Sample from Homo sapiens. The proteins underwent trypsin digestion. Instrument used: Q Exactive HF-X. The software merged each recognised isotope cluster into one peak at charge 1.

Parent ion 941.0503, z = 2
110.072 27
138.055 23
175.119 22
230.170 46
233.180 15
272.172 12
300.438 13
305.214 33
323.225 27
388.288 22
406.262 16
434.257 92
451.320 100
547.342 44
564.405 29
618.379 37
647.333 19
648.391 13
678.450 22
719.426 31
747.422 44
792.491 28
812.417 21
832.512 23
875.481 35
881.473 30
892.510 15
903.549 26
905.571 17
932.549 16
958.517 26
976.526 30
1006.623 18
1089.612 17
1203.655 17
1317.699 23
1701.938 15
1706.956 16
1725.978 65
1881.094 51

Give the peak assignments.
y1 451.320; y2 564.405; y3 678.450; y4 792.491; y5 905.571; y6 1006.623; b1 434.257; b2 547.342; b3 618.379; b4 747.422; b5 875.481; b6 976.526; b7 1089.612; b8 1203.655; b9 1317.699; b6-H2O 958.517; a1 406.262; a4 719.426; precursor 1881.094; whole tag 305.214

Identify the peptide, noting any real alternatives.
(+304.21)-ELAEQTLNNIK(+304.21) 99%